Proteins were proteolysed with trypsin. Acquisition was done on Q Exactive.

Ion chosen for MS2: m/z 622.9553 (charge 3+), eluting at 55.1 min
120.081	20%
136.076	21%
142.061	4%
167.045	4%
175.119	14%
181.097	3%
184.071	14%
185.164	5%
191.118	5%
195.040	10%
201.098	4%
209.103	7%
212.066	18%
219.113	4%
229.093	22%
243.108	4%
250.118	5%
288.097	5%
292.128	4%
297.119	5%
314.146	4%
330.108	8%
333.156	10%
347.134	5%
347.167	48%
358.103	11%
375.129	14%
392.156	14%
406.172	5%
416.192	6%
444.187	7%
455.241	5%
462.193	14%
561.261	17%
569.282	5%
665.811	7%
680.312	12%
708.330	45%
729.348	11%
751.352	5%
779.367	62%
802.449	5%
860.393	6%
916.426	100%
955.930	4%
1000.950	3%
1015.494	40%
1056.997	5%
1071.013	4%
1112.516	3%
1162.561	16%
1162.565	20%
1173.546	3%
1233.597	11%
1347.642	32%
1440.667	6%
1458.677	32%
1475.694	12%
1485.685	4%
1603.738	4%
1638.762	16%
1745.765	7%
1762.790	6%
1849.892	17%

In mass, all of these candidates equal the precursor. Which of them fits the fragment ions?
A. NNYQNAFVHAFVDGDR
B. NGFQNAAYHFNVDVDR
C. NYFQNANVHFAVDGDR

A fits best.

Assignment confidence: 99%
Peak labels: 120.081 (immonium F); 136.076 (immonium Y); 175.119 (y1); 191.118 (int AF-28); 201.098 (a2); 209.103 (int HA); 212.066 (b2-17); 219.113 (int AF); 229.093 (b2); 243.108 (int QN); 292.128 (int YQ); 314.146 (int QNA); 333.156 (int NAF); 347.167 (y3); 375.129 (b3-17); 392.156 (b3); 406.172 (int NYQ); 444.187 (y4-18); 455.241 (int AFVH); 462.193 (y4); 561.261 (y5); 665.811 (y12-17^2); 708.330 (y6); 729.348 (y13-18^2); 779.367 (y7); 916.426 (y8); 1015.494 (y9); 1162.565 (y10); 1233.597 (y11); 1347.642 (y12); 1458.677 (y13-17); 1475.694 (y13); 1638.762 (y14)